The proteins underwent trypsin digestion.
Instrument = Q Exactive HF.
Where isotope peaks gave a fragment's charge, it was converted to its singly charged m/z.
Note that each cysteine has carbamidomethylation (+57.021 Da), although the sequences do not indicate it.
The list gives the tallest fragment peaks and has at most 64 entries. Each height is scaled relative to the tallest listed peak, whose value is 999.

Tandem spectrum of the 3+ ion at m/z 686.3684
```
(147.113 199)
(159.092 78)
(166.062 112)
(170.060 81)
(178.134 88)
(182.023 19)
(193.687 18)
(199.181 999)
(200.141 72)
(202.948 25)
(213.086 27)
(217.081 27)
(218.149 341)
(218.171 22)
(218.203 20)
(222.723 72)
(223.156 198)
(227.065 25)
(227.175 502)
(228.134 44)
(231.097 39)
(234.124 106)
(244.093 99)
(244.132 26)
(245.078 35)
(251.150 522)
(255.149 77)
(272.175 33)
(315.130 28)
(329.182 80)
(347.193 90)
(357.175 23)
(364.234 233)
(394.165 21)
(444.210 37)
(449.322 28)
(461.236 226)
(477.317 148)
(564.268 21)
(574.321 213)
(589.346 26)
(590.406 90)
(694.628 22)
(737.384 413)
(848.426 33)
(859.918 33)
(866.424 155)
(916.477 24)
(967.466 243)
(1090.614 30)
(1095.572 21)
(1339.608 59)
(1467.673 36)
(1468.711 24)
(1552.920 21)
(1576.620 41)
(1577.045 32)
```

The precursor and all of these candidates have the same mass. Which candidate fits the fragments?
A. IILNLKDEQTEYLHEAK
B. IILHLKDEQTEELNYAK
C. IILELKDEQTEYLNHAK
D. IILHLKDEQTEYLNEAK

Choice D (IILHLKDEQTEYLNEAK). Ion matches (b and y): 4 for A, 11 for B, 3 for C and 14 for D.

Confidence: 99%
Annotated peaks: 147.113 (y1) | 199.181 (a2) | 200.141 (y2-H2O) | 213.086 (int(TE-H2O)) | 217.081 (int(DE-CO)) | 218.149 (y2) | 223.156 (int(LH-CO)) | 227.065 (int(DE-H2O)) | 227.175 (b2) | 228.134 (int(LN)) | 231.097 (int(TE)) | 244.093 (int(NE)) | 245.078 (int(DE)) | 251.150 (int(LH)) | 315.130 (int(NEA)) | 329.182 (y3-H2O) | 347.193 (y3) | 357.175 (int(LNE)) | 364.234 (int(ILH)) | 444.210 (y4-NH3) | 449.322 (a4) | 461.236 (y4) | 477.317 (b4) | 574.321 (y5) | 590.406 (b5) | 737.384 (y6) | 848.426 (y7-H2O) | 866.424 (y7) | 967.466 (y8) | 1090.614 (b9) | 1339.608 (y11) | 1467.673 (y12)